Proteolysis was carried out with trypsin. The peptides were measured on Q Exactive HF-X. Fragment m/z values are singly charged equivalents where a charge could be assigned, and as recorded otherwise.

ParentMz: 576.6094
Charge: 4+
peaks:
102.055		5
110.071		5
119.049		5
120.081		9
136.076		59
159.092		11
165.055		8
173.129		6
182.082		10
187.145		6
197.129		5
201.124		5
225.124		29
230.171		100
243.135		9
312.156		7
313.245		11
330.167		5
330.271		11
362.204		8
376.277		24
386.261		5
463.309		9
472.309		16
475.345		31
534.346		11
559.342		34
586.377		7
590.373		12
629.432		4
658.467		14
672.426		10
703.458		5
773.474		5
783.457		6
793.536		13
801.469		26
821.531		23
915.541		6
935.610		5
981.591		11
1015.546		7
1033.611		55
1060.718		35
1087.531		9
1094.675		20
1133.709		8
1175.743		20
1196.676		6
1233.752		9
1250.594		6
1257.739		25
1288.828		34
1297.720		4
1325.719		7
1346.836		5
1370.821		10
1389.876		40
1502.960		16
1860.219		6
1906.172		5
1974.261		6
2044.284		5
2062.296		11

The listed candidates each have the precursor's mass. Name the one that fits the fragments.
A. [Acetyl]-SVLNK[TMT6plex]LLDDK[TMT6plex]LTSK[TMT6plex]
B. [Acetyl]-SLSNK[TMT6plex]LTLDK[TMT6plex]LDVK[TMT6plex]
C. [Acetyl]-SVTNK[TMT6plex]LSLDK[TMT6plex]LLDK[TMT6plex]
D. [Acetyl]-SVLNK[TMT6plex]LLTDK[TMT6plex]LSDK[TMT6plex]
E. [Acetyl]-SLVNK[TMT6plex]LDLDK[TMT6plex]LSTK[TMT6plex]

Candidate B, [Acetyl]-SLSNK[TMT6plex]LTLDK[TMT6plex]LDVK[TMT6plex].

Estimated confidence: near certain
Annotation: a1 102.055, b2-H2O 225.124, tag ion 230.171, b2 243.135, b3-H2O 312.156, b3 330.167, y1 376.277, y2 475.345, int SNK[TMT6plex] 559.342, int LDK[TMT6plex] 586.377, y3 590.373, int LSNK[TMT6plex] 672.426, y4 703.458, a5 773.474, b5-H2O 783.457, b5 801.469, y5 1060.718, y6 1175.743, y7 1288.828, y8 1389.876, y9 1502.960, y10 1860.219, y11 1974.261, y12-NH3 2044.284